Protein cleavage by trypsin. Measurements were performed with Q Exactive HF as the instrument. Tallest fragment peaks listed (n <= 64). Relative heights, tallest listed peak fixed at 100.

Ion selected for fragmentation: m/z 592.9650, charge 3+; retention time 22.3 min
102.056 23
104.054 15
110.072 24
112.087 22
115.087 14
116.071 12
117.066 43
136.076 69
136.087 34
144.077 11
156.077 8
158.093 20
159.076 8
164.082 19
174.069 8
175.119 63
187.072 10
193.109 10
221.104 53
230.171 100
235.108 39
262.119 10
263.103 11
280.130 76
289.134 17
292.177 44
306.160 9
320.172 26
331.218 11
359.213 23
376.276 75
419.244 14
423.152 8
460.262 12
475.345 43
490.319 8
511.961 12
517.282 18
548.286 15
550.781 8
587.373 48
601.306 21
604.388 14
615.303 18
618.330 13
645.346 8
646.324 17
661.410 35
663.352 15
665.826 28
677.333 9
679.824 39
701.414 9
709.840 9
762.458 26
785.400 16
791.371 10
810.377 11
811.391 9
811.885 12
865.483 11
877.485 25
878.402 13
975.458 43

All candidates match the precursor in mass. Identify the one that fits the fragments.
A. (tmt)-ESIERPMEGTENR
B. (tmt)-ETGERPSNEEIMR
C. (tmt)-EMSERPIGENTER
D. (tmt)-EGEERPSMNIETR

B ((tmt)-ETGERPSNEEIMR). Count of matched b and y ions: 4 for A, 16 for B, 3 for C and 3 for D.

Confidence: 99%
What each peak is:
- 230.171: intact tag
- 175.119: y1
- 975.458: y8
- 679.824: b10++
- 102.056: immonium E
- 359.213: b1
- 112.087: immonium R-NH3
- 158.093: y1-NH3
- 517.282: b3
- 615.303: b9++
- 646.324: b4
- 289.134: y2-NH3
- 785.400: b5-NH3
- 104.054: immonium M
- 548.286: y4
- 419.244: y3
- 878.402: y7
- 618.330: a4
- 460.262: b2
- 331.218: a1
- 791.371: y6
- 709.840: y12++
- 306.160: y2
- 677.333: y5
- 550.781: b8++